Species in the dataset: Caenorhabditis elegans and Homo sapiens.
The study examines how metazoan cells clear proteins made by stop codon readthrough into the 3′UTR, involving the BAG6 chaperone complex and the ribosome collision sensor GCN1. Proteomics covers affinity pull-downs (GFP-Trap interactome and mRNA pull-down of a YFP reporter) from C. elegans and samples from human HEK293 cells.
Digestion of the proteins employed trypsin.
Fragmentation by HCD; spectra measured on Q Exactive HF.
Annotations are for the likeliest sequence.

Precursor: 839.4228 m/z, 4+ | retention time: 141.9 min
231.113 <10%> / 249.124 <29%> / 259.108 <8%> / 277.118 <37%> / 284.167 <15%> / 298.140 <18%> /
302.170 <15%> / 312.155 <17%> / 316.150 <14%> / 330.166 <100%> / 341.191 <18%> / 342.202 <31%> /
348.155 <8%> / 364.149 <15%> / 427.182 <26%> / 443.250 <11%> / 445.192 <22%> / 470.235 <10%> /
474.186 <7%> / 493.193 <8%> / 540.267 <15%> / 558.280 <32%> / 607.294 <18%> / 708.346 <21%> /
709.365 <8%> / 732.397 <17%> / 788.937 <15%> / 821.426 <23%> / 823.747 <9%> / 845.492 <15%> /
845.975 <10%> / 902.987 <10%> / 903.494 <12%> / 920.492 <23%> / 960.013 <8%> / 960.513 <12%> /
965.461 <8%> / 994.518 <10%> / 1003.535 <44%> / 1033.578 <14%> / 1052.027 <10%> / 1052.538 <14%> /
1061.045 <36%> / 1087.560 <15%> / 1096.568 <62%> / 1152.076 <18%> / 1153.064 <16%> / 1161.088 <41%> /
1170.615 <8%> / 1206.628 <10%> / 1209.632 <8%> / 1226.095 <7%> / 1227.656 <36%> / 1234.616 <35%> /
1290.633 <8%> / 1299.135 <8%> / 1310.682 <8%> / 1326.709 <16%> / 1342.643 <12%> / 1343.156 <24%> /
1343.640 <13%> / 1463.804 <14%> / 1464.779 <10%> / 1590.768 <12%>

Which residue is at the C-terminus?
K = lysine.

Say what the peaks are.
249.124 EF-CO internal; 259.108 EF-H2O internal; 277.118 EF internal; 284.167 y2; 298.140 DLS-H2O internal; 302.170 a3; 312.155 b3-H2O; 316.150 DLS internal; 330.166 b3; 341.191 y3; 342.202 DII internal; 348.155 FEA internal; 364.149 SEF internal; 443.250 b4; 445.192 DLSE internal; 470.235 y4; 493.193 SEFE internal; 540.267 b5-H2O; 558.280 b5; 607.294 y5; 708.346 y6; 732.397 y13 2+; 788.937 y14 2+; 821.426 y7; 845.492 y15 2+; 902.987 y16 2+; 903.494 y16 2+ M+1; 920.492 y8; 960.013 y17 2+; 960.513 y17 2+ M+1; 994.518 y18-H2O 2+; 1003.535 y18 2+; 1033.578 y9; 1052.027 y19-H2O 2+; 1052.538 y19-NH3 2+; 1061.045 y19 2+; 1087.560 y20-H2O 2+; 1096.568 y20 2+; 1152.076 y21-H2O 2+; 1161.088 y21 2+; 1170.615 y10; 1209.632 y11-H2O; 1226.095 y22-NH3 2+; 1227.656 y11; 1234.616 y22 2+; 1290.633 y23-NH3 2+; 1299.135 y23 2+; 1326.709 y12; 1342.643 y24 2+; 1343.156 y24 2+ M+1; 1463.804 y13

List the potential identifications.
TDIIDLSEFEADSNDILHVGHIVLTHEGHK - secure, 99%

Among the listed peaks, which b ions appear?
b3, b4 and b5.

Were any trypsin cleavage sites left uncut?
Zero missed sites.

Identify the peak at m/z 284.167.
The peak at m/z 284.167 is y2: the last 2 residues (HK), charge 1+.

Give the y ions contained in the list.
y2, y3, y4, y5, y6, y7, y8, y9, y10, y11, y12, y13, y14, y15, y16, y17, y18, y19, y20, y21, y22, y23 and y24.